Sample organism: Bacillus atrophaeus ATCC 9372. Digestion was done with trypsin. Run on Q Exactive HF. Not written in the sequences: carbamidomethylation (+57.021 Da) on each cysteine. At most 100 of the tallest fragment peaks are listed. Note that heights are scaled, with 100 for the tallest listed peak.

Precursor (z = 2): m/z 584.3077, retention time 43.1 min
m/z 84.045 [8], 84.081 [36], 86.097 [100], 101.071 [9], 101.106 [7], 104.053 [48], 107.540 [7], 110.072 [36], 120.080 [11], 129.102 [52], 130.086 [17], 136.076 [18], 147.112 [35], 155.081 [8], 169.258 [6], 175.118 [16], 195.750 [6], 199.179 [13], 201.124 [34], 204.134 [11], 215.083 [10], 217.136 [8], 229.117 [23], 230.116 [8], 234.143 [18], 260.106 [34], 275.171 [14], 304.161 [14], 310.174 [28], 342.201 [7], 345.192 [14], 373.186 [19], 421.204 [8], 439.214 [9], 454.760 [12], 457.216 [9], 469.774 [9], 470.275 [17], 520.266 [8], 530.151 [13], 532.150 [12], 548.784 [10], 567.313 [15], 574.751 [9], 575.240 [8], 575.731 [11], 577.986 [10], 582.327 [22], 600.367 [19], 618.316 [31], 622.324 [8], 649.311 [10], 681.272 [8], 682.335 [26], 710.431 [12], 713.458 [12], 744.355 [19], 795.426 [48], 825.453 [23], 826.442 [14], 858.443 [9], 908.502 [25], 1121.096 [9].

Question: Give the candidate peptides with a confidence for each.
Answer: {"AGMIIDKEYK": 0.99}

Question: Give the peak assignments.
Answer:
147.11  y1+
310.17  y2+
439.21  y3+
567.31  y4+
682.34  y5+
795.43  y6+
908.50  y7+
454.76  y7++
520.27  y8++
548.78  y9++
260.11  b3+
373.19  b4+
858.44  b8+
129.10  y1-H2O+
130.09  y1-NH3+
421.20  y3-H2O+
101.07  a2+
345.19  a4+
201.12  internal ID-CO
229.12  internal ID
342.20  internal IID
84.05  E-H2O immonium
84.08  K-NH3 immonium
86.10  L/I immonium
101.11  K immonium
104.05  M immonium
136.08  Y immonium

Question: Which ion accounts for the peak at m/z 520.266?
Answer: m/z: 520.266 | Ion: y8++ | Description: the last 8 residues (MIIDKEYK), charge 2+

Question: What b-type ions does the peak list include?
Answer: b3, b4 and b8.

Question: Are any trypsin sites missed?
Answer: n = 1; after K7.

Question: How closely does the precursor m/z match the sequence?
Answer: The expected m/z is 584.3075, making the error +0.3 ppm.